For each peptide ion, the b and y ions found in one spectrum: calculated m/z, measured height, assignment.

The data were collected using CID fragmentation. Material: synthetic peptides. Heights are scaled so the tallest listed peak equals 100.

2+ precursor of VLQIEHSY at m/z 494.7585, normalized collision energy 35
182.081:4 y1
213.160:35 b2
269.113:6 y2
324.653:4 y5 2+
341.218:28 b3
388.682:34 y6 2+
404.222:2 b7 2+
406.172:14 y3
445.224:7 y7 2+
454.302:9 b4
535.215:36 y4
583.345:5 b5
648.299:65 y5
720.404:7 b6
776.357:100 y6
807.436:6 b7
889.441:6 y7

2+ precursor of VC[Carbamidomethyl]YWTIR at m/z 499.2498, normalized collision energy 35
175.119:2 y1
260.106:27 b2
288.203:3 y2
369.700:2 y5 2+
389.251:8 y3
423.170:8 b3
449.716:19 y6 2+
575.330:19 y4
609.249:6 b4
710.297:1 b5
738.393:100 y5
823.381:1 b6
898.424:5 y6

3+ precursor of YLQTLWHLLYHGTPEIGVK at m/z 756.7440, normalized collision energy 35
277.155:9 b2
303.203:2 y3
405.213:9 b3
416.287:14 y4
469.259:16 y9 2+
506.261:6 b4
528.287:1 b8 2+
550.790:7 y10 2+
607.332:10 y11 2+
619.345:5 b5
642.382:17 y6
663.874:7 y12 2+
666.361:7 b10 2+
732.404:32 y13 2+
734.890:20 b11 2+
743.430:10 y7
763.401:1 b12 2+
800.451:34 y8
805.424:9 b6
813.925:9 b13 2+
825.444:100 y14 2+
881.986:35 y15 2+
926.973:12 b15 2+
932.509:91 y16 2+
937.510:12 y9
942.483:4 b7
983.515:4 b16 2+
996.539:89 y17 2+
1012.025:6 b17 2+
1053.081:6 y18 2+
1055.567:5 b8
1061.560:14 b18 2+
1100.573:8 y10
1168.651:9 b9
1213.658:3 y11
1326.742:2 y12
1331.715:7 b10

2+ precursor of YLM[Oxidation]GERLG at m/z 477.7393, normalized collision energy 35
189.123:2 y2
277.155:24 b2
339.666:17 y6 2+
345.224:8 y3
383.681:5 b6 2+
396.208:15 y7 2+
424.190:17 b3
440.223:14 b7 2+
531.289:59 y5
610.254:2 b5
678.324:100 y6
766.355:4 b6
791.408:4 y7

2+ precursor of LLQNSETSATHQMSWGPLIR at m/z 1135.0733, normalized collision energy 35
469.277:2 b4
498.340:17 y4
555.361:51 y5
556.309:14 b5
612.819:1 y10 2+
655.820:5 b12 2+
685.352:4 b6
698.861:1 y12 2+
741.441:40 y6
742.377:17 y13 2+
786.399:5 b7
792.901:9 y14 2+
828.473:75 y7
857.422:7 y15 2+
873.431:4 b8
900.939:25 y16 2+
944.468:4 b9
957.960:33 y17 2+
959.513:80 y8
991.475:2 b18 2+
1021.989:33 y18 2+
1045.516:9 b10
1078.531:14 y19 2+
1087.572:77 y9
1182.575:26 b11
1224.631:100 y10
1310.634:41 b12
1325.678:85 y11
1396.715:46 y12
1441.674:36 b13
1483.747:52 y13
1528.706:19 b14
1584.795:52 y14
1713.838:15 y15
1714.785:38 b15
1771.807:14 b16
1800.870:10 y16
1914.913:10 y17
1981.944:4 b18

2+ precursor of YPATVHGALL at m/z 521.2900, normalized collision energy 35
245.186:16 y2
261.123:12 b2
332.160:5 b3
363.682:3 b7 2+
373.245:4 y4
391.232:2 y8 2+
399.201:34 b8 2+
433.208:7 b4
439.758:69 y9 2+
455.743:100 b9 2+
510.303:9 y5
532.277:2 b5
609.372:5 y6
669.336:13 b6
710.420:9 y7
726.357:2 b7
781.457:38 y8
797.394:33 b8
878.509:10 y9
910.478:17 b9

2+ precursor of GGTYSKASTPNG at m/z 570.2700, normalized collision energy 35
190.082:4 y2
216.098:2 b3
287.135:67 y3
333.166:7 b7 2+
379.161:4 b4
388.183:59 y4
462.725:6 y9 2+
466.193:9 b5
475.215:6 y5
475.733:9 b10 2+
513.249:11 y10 2+
532.754:11 b11 2+
546.252:7 y6
594.288:4 b6
665.325:13 b7
674.347:7 y7
752.357:69 b8
761.379:19 y8
853.405:100 b9
924.442:4 y9

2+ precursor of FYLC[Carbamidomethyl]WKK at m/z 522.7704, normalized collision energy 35
275.208:2 y2
311.139:26 b2
367.705:6 y5 2+
424.223:4 b3
449.236:18 y6 2+
461.287:7 y3
584.254:2 b4
621.318:32 y4
734.402:100 y5
770.333:6 b5
897.465:11 y6
898.428:8 b6

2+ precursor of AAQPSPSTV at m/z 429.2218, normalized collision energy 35
143.081:5 b2
219.134:4 y2
271.140:38 b3
306.166:3 y3
368.193:14 b4
403.219:61 y4
455.225:66 b5
490.251:21 y5
552.278:5 b6
587.304:100 y6
639.310:8 b7
715.362:4 y7
740.357:25 b8

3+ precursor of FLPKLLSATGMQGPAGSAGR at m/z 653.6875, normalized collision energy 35
232.140:3 y2
243.657:2 b4 2+
261.160:9 b2
300.199:2 b5 2+
303.178:7 y3
308.164:20 y7 2+
336.675:13 y8 2+
356.741:3 b6 2+
390.210:7 y4
400.704:15 y9 2+
447.231:22 y5
466.224:9 y10 2+
486.307:6 b4
494.735:8 y11 2+
514.811:21 b10 2+
518.268:12 y6
545.259:12 y12 2+
580.331:10 b11 2+
580.777:17 y13 2+
599.392:5 b5
615.321:59 y7
624.294:17 y14 2+
644.360:85 b12 2+
672.342:100 y8
680.836:3 y15 2+
712.476:14 b6
721.397:2 b14 2+
737.378:3 y16 2+
756.916:18 b15 2+
785.427:10 b16 2+
799.508:5 b7
800.401:36 y9
801.425:14 y17 2+
828.943:7 b17 2+
849.951:14 y18 2+
864.461:6 b18 2+
870.545:9 b8
892.972:4 b19 2+
906.493:1 y19 2+
931.441:7 y10
971.592:7 b9
988.463:5 y11
1028.614:19 b10
1159.654:6 b11
1160.548:11 y13
1287.713:5 b12
1344.734:7 b13